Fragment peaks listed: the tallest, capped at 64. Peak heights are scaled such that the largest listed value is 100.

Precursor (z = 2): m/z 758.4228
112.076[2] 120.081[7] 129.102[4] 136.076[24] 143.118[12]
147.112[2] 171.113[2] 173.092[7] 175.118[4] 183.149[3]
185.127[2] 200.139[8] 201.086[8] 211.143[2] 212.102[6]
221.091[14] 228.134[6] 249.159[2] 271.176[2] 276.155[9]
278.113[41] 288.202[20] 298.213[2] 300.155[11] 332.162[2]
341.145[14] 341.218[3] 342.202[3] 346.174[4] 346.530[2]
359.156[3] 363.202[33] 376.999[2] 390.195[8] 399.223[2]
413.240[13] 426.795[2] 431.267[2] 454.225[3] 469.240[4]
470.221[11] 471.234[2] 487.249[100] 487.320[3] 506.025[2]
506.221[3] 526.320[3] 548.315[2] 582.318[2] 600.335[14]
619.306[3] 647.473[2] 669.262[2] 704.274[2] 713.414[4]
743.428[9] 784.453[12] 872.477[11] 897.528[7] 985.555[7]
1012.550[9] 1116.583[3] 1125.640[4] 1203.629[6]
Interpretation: YGGILDIALLPNEK (confident, 99%)
Formula: C70H114N16O21
Mass error: -2.2 ppm
Bond coverage: 12 of 13
Protein: DUB-associated factor 1 (DUF1, Q99247)
Taxon: Saccharomyces cerevisiae
Explained peaks: y1 (147.112), y2 (276.155), y3 (390.195), y4 (487.249), y5 (600.335), y6 (713.414), y7 (784.453), y8 (897.528), y9 (1012.550), y10 (1125.640), b2 (221.091), b3 (278.113), b6 (619.306), y1-H2O (129.102), y4-H2O (469.240), y4-NH3 (470.221), y5-H2O (582.318), internal-GI-CO (143.118), internal-GI (171.113), internal-LP-CO (183.149), internal-IA (185.127), internal-LP (211.143), internal-PN (212.102), internal-GGI (228.134), internal-IAL (298.213), internal-DIA (300.155), internal-PNE (341.145), internal-GGIL (341.218), internal-ILD (342.202), internal-GILD (399.223), internal-LDIA (413.240), internal-LPNE (454.225), imm Y (136.076)

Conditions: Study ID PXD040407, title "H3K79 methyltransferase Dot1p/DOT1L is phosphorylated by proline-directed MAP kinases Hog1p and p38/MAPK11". Sample source (organism): Saccharomyces cerevisiae. Sample details: material: purified Dot1p protein (gel band). The proteins underwent trypsin digestion. The instrument in this experiment was Q Exactive HF.